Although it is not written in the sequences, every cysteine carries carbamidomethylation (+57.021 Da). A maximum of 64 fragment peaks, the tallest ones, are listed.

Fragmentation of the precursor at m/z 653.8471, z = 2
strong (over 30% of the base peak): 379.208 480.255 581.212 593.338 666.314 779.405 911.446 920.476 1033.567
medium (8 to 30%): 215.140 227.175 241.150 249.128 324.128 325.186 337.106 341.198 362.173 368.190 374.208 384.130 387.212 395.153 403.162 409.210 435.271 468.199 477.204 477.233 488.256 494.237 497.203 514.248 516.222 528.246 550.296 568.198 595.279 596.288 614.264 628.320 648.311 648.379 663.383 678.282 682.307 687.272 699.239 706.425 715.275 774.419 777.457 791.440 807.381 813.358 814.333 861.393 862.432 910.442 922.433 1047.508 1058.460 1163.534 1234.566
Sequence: LCLEQLDLFR - 90%
Mods: only the fixed ones; Formula: C58H95N15O17S; Theoretical neutral mass: 1305.6751 Da; Error: +3.5 ppm; Backbone bonds with an ion: 6 of 9; Neutral mass: 1305.680 Da; Residues whose order the peaks leave open: L1-C2, L8-R10
Peak labels: 1033.567 y8, 920.476 y7, 791.440 y6, 550.296 y4, 663.383 y5, 387.212 b3, 435.271 y3, 774.419 y6-17

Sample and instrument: The material is from Arabidopsis thaliana. Sample details: extract: IgG bead affinity purification, in-gel tryptic digest. Enzyme: trypsin. Instrument: maXis.